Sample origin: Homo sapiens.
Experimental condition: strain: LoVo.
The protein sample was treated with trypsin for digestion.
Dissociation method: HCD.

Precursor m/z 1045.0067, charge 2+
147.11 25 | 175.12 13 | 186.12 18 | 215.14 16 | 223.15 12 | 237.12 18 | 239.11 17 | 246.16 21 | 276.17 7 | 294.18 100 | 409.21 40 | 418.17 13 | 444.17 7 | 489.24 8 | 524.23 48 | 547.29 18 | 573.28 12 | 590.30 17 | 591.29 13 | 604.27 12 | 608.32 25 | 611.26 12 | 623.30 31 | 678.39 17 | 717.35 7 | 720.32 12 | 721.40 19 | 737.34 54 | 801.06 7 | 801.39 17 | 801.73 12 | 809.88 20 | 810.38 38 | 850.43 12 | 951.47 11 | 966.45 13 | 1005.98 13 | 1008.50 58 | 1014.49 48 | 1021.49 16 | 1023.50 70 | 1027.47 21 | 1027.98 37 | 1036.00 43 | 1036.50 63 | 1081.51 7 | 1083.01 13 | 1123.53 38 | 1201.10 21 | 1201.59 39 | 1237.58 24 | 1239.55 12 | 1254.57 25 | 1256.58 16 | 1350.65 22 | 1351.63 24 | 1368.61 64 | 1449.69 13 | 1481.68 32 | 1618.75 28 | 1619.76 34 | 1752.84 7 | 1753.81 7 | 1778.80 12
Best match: [+43.0058]-EIGKHINMDGTINVDDFK
ID confidence: high
Theoretical neutral mass: 2087.9946 Da | Cleavages seen: 14 of 17 | Source protein: U5 small nuclear ribonucleoprotein 200 kDa helicase (SNRNP200, O75643) | Protein positions: 520-537 | Taxon: Homo sapiens | Neutral mass: 2087.999 Da | Residues whose order the peaks leave open: E1-K4
Assigned peaks: 147.11 -> y1, 186.12 -> internal-GK, 215.14 -> internal-TI, 276.17 -> y2-H2O, 294.18 -> y2, 409.21 -> y3, 444.17 -> internal-NVDD, 524.23 -> y4, 590.30 -> b5-H2O, 591.29 -> b5-NH3, 608.32 -> b5, 623.30 -> y5, 720.32 -> y6-NH3, 721.40 -> b6, 737.34 -> y6, 809.88 -> y14 2+, 810.38 -> y14 2+ isotope, 850.43 -> y7, 951.47 -> y8, 1008.50 -> y9, 1036.00 -> p-H2O 2+, 1036.50 -> p-NH3 2+, 1081.51 -> b9, 1123.53 -> y10, 1254.57 -> y11, 1368.61 -> y12, 1449.69 -> b13-NH3, 1481.68 -> y13, 1618.75 -> y14, 1619.76 -> y14 isotope, 1778.80 -> b16-NH3